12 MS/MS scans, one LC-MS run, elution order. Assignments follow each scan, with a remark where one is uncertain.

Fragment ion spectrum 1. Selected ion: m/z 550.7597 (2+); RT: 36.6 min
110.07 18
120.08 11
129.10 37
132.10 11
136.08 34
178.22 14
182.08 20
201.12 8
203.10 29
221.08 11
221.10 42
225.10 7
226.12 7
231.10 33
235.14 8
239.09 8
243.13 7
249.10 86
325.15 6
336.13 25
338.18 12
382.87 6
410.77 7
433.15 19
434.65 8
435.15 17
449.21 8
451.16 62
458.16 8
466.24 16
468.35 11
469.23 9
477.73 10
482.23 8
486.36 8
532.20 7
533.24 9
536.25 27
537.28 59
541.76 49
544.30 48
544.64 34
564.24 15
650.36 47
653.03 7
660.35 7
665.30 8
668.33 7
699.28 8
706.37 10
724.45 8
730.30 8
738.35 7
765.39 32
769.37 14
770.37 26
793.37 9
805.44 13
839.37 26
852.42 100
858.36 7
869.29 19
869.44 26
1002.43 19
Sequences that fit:
- [Gln->pyro-Glu]-QHSDIAQRY [99%]
Modifications: cyclisation to pyroglutamate on the N-terminus
Backbone bonds with an ion: 7 of 8
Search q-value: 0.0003
Neutral mass: 1099.505 Da
Fragment annotation: H immonium = 110.07; Y immonium = 136.08; y1 = 182.08; a2 = 221.10; int(HS) = 225.10; b2 = 249.10; b3 = 336.13; y2 = 338.18; b4-H2O = 433.15; y3-NH3 = 449.21; b4 = 451.16; y3 = 466.24; a5 = 536.25; y4 = 537.28; precursor-H2O 2+ = 541.76; b5 = 564.24; y5 = 650.36; y6 = 765.39; y7 = 852.42

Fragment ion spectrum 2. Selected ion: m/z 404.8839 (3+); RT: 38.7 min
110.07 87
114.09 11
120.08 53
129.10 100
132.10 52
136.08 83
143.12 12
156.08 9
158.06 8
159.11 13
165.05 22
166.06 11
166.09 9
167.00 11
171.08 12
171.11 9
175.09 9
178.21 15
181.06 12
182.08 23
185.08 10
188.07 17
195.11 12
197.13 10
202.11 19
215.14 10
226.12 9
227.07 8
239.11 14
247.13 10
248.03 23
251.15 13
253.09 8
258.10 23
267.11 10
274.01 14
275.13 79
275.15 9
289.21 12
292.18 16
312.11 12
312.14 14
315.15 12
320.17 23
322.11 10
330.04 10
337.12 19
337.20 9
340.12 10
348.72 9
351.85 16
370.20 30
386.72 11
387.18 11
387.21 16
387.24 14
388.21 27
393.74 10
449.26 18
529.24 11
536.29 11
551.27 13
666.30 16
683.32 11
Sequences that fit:
- HHIYDKTSVL [95%]
Modifications: none
Backbone bonds with an ion: 5 of 9
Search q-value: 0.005
Neutral mass: 1211.630 Da
Fragment annotation: H immonium = 110.07; y1-H2O = 114.09; y1 = 132.10; Y immonium = 136.08; a2 = 247.13; b2 = 275.13; b3-H2O = 370.20; b3 = 388.21; int(HIYD) = 529.24; b4 = 551.27; b5 = 666.30

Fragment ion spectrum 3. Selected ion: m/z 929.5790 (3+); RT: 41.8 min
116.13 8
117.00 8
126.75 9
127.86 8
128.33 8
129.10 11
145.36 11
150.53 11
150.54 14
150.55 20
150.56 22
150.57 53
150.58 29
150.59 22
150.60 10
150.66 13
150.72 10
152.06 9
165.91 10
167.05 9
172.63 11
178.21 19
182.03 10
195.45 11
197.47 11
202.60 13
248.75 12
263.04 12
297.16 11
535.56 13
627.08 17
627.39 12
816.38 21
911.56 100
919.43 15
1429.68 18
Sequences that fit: none found
Neutral mass: 2785.715 Da

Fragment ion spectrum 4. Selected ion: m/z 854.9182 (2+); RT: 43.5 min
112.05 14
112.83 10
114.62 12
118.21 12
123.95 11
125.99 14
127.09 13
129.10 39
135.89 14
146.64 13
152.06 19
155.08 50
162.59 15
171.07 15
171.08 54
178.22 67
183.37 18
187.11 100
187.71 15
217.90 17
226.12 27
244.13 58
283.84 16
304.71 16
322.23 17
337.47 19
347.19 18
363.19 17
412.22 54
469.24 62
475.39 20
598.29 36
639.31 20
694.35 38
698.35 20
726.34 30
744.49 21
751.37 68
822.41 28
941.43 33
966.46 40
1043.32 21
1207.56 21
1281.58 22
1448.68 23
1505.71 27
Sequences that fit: not identified
Neutral mass: 1707.822 Da

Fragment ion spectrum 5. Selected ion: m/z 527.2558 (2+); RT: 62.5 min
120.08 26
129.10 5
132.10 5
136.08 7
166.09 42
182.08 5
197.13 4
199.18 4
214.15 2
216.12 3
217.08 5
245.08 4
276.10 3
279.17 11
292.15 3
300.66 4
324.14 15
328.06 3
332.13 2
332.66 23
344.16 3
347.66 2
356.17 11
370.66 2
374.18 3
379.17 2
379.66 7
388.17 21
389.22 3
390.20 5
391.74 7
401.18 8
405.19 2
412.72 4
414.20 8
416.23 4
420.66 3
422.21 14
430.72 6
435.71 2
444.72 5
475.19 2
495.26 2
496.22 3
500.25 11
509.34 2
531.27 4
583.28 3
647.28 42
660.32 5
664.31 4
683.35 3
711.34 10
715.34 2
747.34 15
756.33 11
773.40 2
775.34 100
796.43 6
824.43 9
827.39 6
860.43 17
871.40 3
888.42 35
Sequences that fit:
- DERVM[Oxidation]QLF [99%]
Modifications: oxidation on M5
Backbone bonds with an ion: 6 of 7
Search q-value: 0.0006
Neutral mass: 1052.497 Da
Fragment annotation: F immonium = 120.08; y1 = 166.09; a2 = 217.08; b2 = 245.08; int(M[Oxidation]Q) = 276.10; y2 = 279.17; b5 2+ = 324.14; b6-H2O 2+ = 379.17; b6-NH3 2+ = 379.66; b6 2+ = 388.17; y3-H2O = 389.22; y3-NH3 = 390.20; b3 = 401.18; b7-H2O 2+ = 435.71; b7 2+ = 444.72; precursor-CH4SO 2+ = 495.26; b4 = 500.25; int(RVM[Oxidation]Q) = 531.27; b5-CH4SO = 583.28; b5 = 647.28; b6-CH4SO = 711.34; a6 = 747.34; b6 = 775.34; b7-CH4SO = 824.43; a7 = 860.43; b7-NH3 = 871.40; b7 = 888.42

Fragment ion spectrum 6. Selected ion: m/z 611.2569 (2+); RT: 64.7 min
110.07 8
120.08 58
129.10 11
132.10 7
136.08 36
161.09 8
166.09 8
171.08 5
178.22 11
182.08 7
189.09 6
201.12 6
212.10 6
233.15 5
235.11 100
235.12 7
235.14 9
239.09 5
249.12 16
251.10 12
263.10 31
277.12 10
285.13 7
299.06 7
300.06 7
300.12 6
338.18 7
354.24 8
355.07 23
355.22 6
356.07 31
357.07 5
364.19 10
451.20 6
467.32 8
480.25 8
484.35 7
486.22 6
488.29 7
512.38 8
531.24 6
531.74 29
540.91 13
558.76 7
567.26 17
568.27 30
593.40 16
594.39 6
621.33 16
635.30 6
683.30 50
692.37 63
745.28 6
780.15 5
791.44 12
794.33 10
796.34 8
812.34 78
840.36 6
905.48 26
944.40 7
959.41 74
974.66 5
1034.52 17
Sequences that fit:
- DFFEDTERY [99%]
Modifications: none
Backbone bonds with an ion: 6 of 8
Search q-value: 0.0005
Neutral mass: 1220.499 Da
Fragment annotation: F immonium = 120.08; Y immonium = 136.08; y1 = 182.08; a2 = 235.11; int(FE-CO) = 249.12; b2 = 263.10; int(FE) = 277.12; y2 = 338.18; y4 = 568.27; y5 = 683.30; y6-H2O = 794.33; y6 = 812.34; y7 = 959.41

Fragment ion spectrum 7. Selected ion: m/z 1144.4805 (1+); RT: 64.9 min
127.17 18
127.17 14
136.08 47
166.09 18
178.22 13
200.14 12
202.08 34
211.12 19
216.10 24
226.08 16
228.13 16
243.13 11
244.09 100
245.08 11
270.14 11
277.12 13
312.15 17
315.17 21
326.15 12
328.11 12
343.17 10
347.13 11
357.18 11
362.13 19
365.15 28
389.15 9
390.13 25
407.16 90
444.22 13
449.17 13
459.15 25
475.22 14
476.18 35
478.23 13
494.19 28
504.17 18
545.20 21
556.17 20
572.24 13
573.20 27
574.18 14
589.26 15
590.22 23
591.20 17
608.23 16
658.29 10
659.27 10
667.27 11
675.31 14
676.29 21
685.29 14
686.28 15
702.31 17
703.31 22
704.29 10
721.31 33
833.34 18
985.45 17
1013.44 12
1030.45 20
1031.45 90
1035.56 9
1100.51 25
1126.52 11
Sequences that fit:
- NEYSNIEEF [99%]
Modifications: none
Backbone bonds with an ion: 6 of 8
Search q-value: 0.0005
Neutral mass: 1143.473 Da
Fragment annotation: Y immonium = 136.08; y1 = 166.09; a2 = 216.10; b2 = 244.09; y2-H2O = 277.12; int(SNI) = 315.17; int(YSN-H2O) = 347.13; int(NIE) = 357.18; int(YSN) = 365.15; b3 = 407.16; b4-H2O = 476.18; int(YSNI) = 478.23; b4 = 494.19; b5-H2O = 590.22; b5-NH3 = 591.20; b5 = 608.23; b6-H2O = 703.31; b6-NH3 = 704.29; b6 = 721.31; b7-NH3 = 833.34

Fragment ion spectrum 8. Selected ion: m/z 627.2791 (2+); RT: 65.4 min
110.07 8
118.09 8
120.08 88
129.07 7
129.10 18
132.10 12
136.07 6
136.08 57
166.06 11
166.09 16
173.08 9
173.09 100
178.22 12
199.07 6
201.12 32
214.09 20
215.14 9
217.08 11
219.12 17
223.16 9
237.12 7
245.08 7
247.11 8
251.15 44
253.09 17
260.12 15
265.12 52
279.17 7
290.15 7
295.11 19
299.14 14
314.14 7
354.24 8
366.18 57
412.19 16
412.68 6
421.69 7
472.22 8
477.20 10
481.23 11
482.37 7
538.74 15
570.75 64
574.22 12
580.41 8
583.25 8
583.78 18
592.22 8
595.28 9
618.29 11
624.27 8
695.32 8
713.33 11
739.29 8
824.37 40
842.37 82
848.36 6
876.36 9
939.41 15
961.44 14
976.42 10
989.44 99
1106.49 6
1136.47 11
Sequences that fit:
- IHDPYSEFM[Oxidation]V [99%]
Modifications: oxidation on M9
Backbone bonds with an ion: 6 of 9
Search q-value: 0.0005
Neutral mass: 1252.544 Da
Fragment annotation: H immonium = 110.07; y1 = 118.09; F immonium = 120.08; Y immonium = 136.08; int(SE-H2O) = 199.07; y2-CH4SO = 201.12; int(SE) = 217.08; a2 = 223.16; y2-H2O = 247.11; b2 = 251.15; int(HD) = 253.09; y2 = 265.12; int(FM[Oxidation]) = 295.11; b3 = 366.18; y3 = 412.19; b7-H2O 2+ = 412.68; b7 2+ = 421.69; int(PYSE) = 477.20; precursor-CH4SO 2+ = 595.28; int(PYSEF) = 624.27; b6-H2O = 695.32; b6 = 713.33; b7-H2O = 824.37; b7 = 842.37; y8-CH4SO = 939.41; a8 = 961.44; b8 = 989.44; b9 = 1136.47

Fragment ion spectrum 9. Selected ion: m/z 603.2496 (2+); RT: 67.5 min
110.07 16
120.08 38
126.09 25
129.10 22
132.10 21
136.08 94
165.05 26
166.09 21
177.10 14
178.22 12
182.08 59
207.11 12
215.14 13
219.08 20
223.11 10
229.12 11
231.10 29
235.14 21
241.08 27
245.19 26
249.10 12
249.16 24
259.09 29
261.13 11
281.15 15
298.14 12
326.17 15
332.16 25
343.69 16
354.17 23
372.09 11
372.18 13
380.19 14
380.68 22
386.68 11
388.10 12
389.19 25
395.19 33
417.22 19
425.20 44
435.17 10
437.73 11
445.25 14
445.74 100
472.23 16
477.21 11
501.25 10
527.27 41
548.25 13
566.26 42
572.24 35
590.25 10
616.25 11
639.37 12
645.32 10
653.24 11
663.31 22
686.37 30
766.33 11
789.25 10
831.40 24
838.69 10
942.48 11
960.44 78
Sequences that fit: unassigned
Neutral mass: 1204.485 Da
Several fragments fit a peptide of similar m/z: EHLDAPPAELL (2+, m/z 602.81): y1 = 132.10; y2 = 245.19; b5 = 566.26; y6 = 639.37; b6 = 663.31; b8 = 831.40; b9 = 960.44

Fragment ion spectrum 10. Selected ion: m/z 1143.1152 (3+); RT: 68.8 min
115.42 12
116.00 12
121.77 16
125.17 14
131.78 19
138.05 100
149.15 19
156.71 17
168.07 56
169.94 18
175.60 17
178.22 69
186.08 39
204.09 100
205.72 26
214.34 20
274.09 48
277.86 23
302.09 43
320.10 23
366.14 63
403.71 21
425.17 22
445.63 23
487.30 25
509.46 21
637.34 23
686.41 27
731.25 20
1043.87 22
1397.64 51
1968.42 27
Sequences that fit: unknown
Neutral mass: 3426.324 Da

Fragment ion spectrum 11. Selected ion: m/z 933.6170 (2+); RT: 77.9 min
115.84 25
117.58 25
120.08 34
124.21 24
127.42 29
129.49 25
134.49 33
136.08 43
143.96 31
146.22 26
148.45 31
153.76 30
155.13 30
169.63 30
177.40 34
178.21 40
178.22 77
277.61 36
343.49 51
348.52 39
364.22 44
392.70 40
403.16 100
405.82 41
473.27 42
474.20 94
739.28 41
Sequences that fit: unassigned
Neutral mass: 1865.219 Da

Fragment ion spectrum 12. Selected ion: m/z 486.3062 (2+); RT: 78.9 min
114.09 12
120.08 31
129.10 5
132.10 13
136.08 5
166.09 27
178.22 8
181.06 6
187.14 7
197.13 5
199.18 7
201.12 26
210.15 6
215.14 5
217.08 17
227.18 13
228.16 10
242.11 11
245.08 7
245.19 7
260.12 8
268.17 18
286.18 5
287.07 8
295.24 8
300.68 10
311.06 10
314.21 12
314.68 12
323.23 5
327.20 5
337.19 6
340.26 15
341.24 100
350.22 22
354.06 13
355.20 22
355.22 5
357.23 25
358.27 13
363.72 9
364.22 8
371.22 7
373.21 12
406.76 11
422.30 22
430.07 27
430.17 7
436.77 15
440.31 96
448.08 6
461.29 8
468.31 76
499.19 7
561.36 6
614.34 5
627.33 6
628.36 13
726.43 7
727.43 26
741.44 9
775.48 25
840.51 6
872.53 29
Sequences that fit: unassigned
Neutral mass: 970.598 Da

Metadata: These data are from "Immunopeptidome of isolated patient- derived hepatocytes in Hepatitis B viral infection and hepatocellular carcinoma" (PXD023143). Sample species: Homo sapiens. Take into account that no protease digestion was applied to these peptides. Instrument and fragmentation method: Orbitrap Fusion Lumos, HCD.